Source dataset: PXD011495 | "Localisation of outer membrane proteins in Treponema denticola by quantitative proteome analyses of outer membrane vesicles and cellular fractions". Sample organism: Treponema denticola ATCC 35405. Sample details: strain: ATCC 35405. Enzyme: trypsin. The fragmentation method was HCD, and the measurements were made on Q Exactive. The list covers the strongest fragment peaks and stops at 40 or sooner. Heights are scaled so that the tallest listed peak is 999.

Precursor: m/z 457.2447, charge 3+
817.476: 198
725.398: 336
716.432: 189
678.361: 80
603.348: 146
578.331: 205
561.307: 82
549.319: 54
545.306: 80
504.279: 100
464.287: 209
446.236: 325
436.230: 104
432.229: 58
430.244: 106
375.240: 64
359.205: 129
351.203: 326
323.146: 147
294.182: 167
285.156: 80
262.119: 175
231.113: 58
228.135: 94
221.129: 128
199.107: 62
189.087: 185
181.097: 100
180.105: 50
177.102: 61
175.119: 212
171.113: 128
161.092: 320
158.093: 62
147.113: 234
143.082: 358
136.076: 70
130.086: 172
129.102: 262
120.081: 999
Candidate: NAHLLEFVSPSR [0.99]
Molecular formula: C61H96N18O18
Calculated mass: 1368.7150 Da
Intensity explained: 32%
Cleavages seen: 8 of 11
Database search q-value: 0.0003
Protein match: PolyA polymerase family protein (TDE_1726, Q73LY6)
Position in protein: 206-217
Organism: Treponema denticola
Matched peaks:
817.476: 198 ?
725.398: 336 ?
716.432: 189 ?
678.361: 80 b6
603.348: 146 ?
578.331: 205 ?
561.307: 82 ?
549.319: 54 b5
545.306: 80 y5
504.279: 100 ?
464.287: 209 ?
446.236: 325 y4
436.230: 104 b4
432.229: 58 ?
430.244: 106 ?
375.240: 64 ?
359.205: 129 y3
351.203: 326 ?
323.146: 147 b3
294.182: 167 ?
285.156: 80 ?
262.119: 175 ?
231.113: 58 ?
228.135: 94 ?
221.129: 128 ?
199.107: 62 ?
189.087: 185 ?
181.097: 100 ?
180.105: 50 y3(2+)
177.102: 61 ?
175.119: 212 y1
171.113: 128 ?
161.092: 320 ?
158.093: 62 a2
147.113: 234 ?
143.082: 358 ?
136.076: 70 ?
130.086: 172 ?
129.102: 262 ?
120.081: 999 F immonium